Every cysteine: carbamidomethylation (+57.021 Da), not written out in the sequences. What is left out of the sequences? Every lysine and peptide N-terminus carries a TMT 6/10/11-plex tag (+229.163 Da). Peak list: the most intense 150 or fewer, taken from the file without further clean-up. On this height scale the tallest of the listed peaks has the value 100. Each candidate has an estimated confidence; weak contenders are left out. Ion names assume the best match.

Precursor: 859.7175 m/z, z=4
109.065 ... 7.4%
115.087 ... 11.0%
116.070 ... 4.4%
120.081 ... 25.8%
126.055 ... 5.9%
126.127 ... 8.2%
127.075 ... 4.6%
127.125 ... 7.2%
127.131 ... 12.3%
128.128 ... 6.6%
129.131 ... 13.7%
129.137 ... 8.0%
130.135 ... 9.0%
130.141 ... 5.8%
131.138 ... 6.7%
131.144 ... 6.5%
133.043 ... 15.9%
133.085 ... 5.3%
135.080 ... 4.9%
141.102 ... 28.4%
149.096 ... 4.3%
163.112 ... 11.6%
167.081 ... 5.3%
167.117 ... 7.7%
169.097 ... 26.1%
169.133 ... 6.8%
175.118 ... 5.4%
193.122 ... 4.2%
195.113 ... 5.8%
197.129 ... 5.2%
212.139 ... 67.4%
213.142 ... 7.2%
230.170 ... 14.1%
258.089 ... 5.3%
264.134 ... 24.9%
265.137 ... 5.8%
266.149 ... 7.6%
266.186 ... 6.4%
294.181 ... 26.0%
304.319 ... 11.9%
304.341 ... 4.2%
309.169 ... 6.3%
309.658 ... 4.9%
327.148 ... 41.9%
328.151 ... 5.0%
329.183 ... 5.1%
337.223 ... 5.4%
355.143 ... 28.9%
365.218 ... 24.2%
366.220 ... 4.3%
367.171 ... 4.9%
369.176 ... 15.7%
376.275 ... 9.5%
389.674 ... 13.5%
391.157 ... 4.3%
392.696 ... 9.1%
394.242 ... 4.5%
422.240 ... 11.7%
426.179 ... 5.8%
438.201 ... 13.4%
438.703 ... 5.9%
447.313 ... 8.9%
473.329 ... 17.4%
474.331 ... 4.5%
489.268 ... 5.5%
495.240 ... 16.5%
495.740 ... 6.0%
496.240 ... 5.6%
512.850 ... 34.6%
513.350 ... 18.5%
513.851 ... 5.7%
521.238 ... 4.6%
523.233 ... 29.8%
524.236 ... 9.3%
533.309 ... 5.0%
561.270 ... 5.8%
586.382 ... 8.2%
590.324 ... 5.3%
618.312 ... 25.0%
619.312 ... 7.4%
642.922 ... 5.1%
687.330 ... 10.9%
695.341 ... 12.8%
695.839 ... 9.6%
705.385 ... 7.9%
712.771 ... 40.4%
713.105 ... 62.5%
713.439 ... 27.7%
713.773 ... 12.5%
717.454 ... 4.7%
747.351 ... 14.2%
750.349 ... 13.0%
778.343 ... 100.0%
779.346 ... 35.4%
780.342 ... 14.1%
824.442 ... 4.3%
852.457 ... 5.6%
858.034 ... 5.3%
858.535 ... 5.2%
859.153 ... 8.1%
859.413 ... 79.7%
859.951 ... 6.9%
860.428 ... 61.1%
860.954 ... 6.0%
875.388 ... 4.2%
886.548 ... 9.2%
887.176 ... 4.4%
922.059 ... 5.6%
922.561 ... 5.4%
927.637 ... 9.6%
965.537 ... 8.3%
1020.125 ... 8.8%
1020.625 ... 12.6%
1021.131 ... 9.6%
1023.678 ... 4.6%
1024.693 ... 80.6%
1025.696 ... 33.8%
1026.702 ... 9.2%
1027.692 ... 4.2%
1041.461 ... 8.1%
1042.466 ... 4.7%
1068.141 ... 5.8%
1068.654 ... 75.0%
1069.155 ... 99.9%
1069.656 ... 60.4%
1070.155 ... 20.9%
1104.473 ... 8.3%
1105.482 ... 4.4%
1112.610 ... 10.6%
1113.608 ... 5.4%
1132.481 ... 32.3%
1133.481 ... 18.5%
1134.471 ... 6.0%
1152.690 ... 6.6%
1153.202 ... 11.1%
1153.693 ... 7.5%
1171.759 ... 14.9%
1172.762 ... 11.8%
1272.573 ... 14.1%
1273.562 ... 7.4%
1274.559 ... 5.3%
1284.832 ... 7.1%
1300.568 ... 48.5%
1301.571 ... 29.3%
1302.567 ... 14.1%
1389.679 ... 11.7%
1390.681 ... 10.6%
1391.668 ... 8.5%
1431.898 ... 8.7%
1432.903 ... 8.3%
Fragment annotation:
- 376.275: y(1) +K
- 473.329: y(2) +P
- 927.637: y(4) +PK
- 1024.693: y(5) +P
- 512.850: y(5) 2+
- 1171.759: y(6) +F
- 586.382: y(6) 2+
- 1284.832: y(7) +L
- 642.922: y(7) 2+
- 1431.898: y(8) +F
- 858.034: y(11) 2+ +PSV
- 886.548: y(12) 2+ +G
- 922.059: y(13) 2+ +A
- 1020.125: y(15) 2+ +PV
- 1068.654: y(16) 2+ +P
- 712.771: y(16) 3+
- 1152.690: y(18) 2+ +PA
- 489.268: b(2) +CV
- 618.312: b(3) +E
- 778.343: b(4) +C
- 875.388: b(5) +P
- 1132.481: b(7) +PC
- 1300.568: b(9) +PA
- 590.324: a(3)
- 750.349: a(4)
- 1272.573: a(9)
- 141.102: PA-CO internal
- 167.117: PP-CO internal
- 169.097: PA internal
- 169.133: PV-CO internal
- 195.113: PP internal
- 197.129: PV internal
- 258.089: CP internal
- 266.149: PAP internal
- 294.181: PPV internal
- 355.143: CPP internal
- 365.218: APPV internal
- 422.240: PPVAG internal
- 426.179: PCPA internal
- 523.233: PPCPA internal
- 533.309: PAPPVA internal
- 120.081: Imm-F
- 133.043: Imm-C(cam)
- 230.170: whole tag
- 126.127: reporter ion
- 127.125: reporter ion
- 127.131: reporter ion
- 128.128: reporter ion
- 129.131: reporter ion
- 129.137: reporter ion
- 130.135: reporter ion
- 130.141: reporter ion
- 131.138: reporter ion
- 131.144: reporter ion
- 366.220: APPV internal isotope
- 474.331: y(2) isotope
- 513.350: y(5) 2+ isotope
- 513.851: y(5) 2+ 2nd isotope
- 524.236: PPCPA internal isotope
- 619.312: b(3) isotope
- 713.105: y(16) 3+ isotope
- 713.439: y(16) 3+ 2nd isotope
- 713.773: y(16) 3+ 3rd isotope
- 779.346: b(4) isotope
- 780.342: b(4) 2nd isotope
- 858.535: y(11) 2+ isotope
- 922.561: y(13) 2+ isotope
- 1020.625: y(15) 2+ isotope
- 1021.131: y(15) 2+ 2nd isotope
- 1025.696: y(5) isotope
- 1026.702: y(5) 2nd isotope
- 1069.155: y(16) 2+ isotope
- 1069.656: y(16) 2+ 2nd isotope
- 1070.155: y(16) 2+ 3rd isotope
- 1133.481: b(7) isotope
- 1153.202: y(18) 2+ isotope
- 1172.762: y(6) isotope
- 1301.571: b(9) isotope
- 1302.567: b(9) 2nd isotope
- 1432.903: y(8) isotope
Call: CVECPPCPAPPVAGPSVFLFPPKPK, very strong, 99%
Calculated mass: 3434.8526 Da; Precursor mass error: -3.4 ppm; From protein: Immunoglobulin heavy constant gamma 2 (IGHG2, P01859); Neutral mass: 3434.841 Da; Peptide ends: one end was not made by the enzyme; Stretches of unproven order: C1-V2, P6-C7, P8-A9, P11-V12, P15-V17, P22-K23

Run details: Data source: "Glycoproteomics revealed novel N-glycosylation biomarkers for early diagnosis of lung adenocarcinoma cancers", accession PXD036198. Material from Homo sapiens was analysed. Sample conditions: material: blood plasma; extract: HILIC-enriched N-glycopeptides, deglycosylated with PNGase F; mixed groups: stage I lung adenocarcinoma and healthy controls. The digestion used trypsin. MS instrument: Q Exactive HF | fragmentation: HCD.